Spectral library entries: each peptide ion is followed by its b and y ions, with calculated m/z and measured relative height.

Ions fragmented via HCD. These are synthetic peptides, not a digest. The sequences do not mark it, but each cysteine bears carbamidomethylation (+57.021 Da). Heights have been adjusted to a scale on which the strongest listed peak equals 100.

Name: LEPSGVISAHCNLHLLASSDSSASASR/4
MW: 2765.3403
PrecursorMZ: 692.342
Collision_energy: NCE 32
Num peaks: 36
175.119 19 y(1)
243.134 100 b(2)
246.132 2 y(5)^2
262.151 10 y(2)
333.188 16 y(3)
420.220 70 y(4)
463.564 9 y(14)^3
491.257 57 y(5)
501.258 6 y(15)^3
578.289 41 y(6)
638.302 27 y(18)^3
665.321 71 y(7)
690.992 2 y(20)^3
694.842 24 y(14)^2
728.687 3 y(21)^3
751.384 17 y(15)^2
780.348 30 y(8)
780.717 7 y(23)^3
809.728 11 y(24)^3
814.914 2 b(15)^2
842.078 47 y(25)^3
867.380 35 y(9)
888.421 12 y(17)^2
954.412 82 y(10)
956.950 24 y(18)^2
992.469 12 y(19)^2
1025.449 98 y(11)
1035.985 39 y(20)^2
1092.527 36 y(21)^2
1138.533 78 y(12)
1170.572 5 y(23)^2
1214.088 8 y(24)^2
1251.618 27 y(13)
1388.676 11 y(14)
1615.803 2 y(16)
1775.834 2 y(17)

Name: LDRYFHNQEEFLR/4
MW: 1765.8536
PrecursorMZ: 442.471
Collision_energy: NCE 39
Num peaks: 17
175.119 100 y(1)
218.139 4 y(3)^2
229.118 2 b(2)
288.203 85 y(2)
385.219 10 b(3)
407.200 3 y(9)^3
416.709 34 b(6)^2
435.271 64 y(3)
473.730 40 b(7)^2
537.759 12 b(8)^2
548.283 4 b(4)
564.314 14 y(4)
602.281 3 b(9)^2
693.357 2 y(5)
695.351 14 b(5)
832.410 12 b(6)
946.453 5 b(7)

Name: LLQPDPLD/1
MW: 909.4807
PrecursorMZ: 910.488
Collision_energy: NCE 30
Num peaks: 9
227.175 14 b(2)
247.129 4 y(2)
344.182 100 y(3)
355.234 23 b(3)
459.209 11 y(4)
556.261 75 y(5)
567.314 3 b(5)
684.320 5 y(6)
777.451 4 b(7)

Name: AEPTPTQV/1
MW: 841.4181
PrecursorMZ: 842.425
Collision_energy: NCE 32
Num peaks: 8
201.087 3 b(2)
246.145 24 y(2)
298.140 3 b(3)
347.193 10 y(3)
399.187 3 b(4)
444.245 100 y(4)
545.293 7 y(5)
642.346 38 y(6)

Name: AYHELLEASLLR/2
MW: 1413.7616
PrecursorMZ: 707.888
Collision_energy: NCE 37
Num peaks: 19
175.119 36 y(1)
235.108 1 b(2)
288.203 6 y(2)
372.167 71 b(3)
401.287 4 y(3)
488.319 11 y(4)
501.209 39 b(4)
559.356 44 y(5)
590.838 19 y(10)^2
614.293 12 b(5)
672.370 1 y(11)^2
688.399 45 y(6)
727.377 4 b(6)
801.483 66 y(7)
856.420 2 b(7)
914.567 100 y(8)
927.457 1 b(8)
1043.609 96 y(9)
1180.668 14 y(10)

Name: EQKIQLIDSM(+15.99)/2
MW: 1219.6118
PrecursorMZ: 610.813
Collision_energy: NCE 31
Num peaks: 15
166.053 100 y(1)
253.085 94 y(2)
258.108 11 b(2)
368.112 57 y(3)
370.719 1 b(6)^2
386.203 5 b(3)
481.196 17 y(4)
499.287 19 b(4)
594.280 11 y(5)
627.346 13 b(5)
740.430 12 b(6)
853.514 11 b(7)
963.518 9 y(8)
968.541 9 b(8)
1055.573 3 b(9)

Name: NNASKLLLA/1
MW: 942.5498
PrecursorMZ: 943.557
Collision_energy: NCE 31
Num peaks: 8
229.093 57 b(2)
300.130 74 b(3)
387.162 45 b(4)
515.257 22 b(5)
557.402 16 y(5)
628.341 100 b(6)
741.425 90 b(7)
854.509 23 b(8)

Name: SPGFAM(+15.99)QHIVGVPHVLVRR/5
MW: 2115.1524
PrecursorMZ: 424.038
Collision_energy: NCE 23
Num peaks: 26
175.119 3 y(1)
185.092 15 b(2)
242.114 4 b(3)
292.856 25 y(7)^3
321.724 9 y(5)^2
377.908 2 y(10)^3
389.182 2 b(4)
390.254 12 y(6)^2
436.690 4 b(8)^2
438.780 43 y(7)^2
461.289 5 y(12)^3
488.314 1 y(8)^2
493.232 2 b(9)^2
503.976 1 y(13)^3
516.825 18 y(9)^2
542.766 1 b(10)^2
543.373 1 y(4)
552.987 17 y(14)^3
566.359 18 y(10)^2
576.667 100 y(15)^3
620.811 2 b(12)^2
622.901 6 y(11)^2
625.689 2 y(16)^3
644.696 3 y(17)^3
691.431 4 y(12)^2
755.460 2 y(13)^2

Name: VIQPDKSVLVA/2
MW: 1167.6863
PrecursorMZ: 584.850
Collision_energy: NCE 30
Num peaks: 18
189.123 64 y(2)
213.160 83 b(2)
302.207 3 y(3)
341.218 56 b(3)
384.716 4 b(7)^2
414.745 2 y(8)^2
434.250 11 b(8)^2
478.774 3 y(9)^2
490.792 12 b(9)^2
553.298 2 b(5)
616.403 3 y(6)
681.393 3 b(6)
768.425 30 b(7)
828.483 100 y(8)
867.493 48 b(8)
956.541 12 y(9)
980.578 82 b(9)
1079.646 2 b(10)

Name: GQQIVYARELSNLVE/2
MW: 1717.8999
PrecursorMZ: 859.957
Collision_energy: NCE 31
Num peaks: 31
148.060 17 y(1)
186.087 43 b(2)
247.129 45 y(2)
314.146 100 b(3)
360.213 5 y(3)
427.230 44 b(4)
474.256 2 y(4)
523.275 5 b(9)^2
526.298 20 b(5)
561.288 3 y(5)
579.817 8 b(10)^2
623.333 9 b(11)^2
646.846 1 y(11)^2
680.354 24 b(12)^2
689.362 6 b(6)
736.896 32 b(13)^2
760.399 4 b(7)
786.431 2 b(14)^2
916.500 8 b(8)
959.516 9 y(8)
1030.553 16 y(9)
1045.542 10 b(9)
1158.627 25 b(10)
1193.616 38 y(10)
1245.659 14 b(11)
1292.684 37 y(11)
1359.702 26 b(12)
1405.769 13 y(12)
1472.786 20 b(13)
1533.827 5 y(13)
1571.854 1 b(14)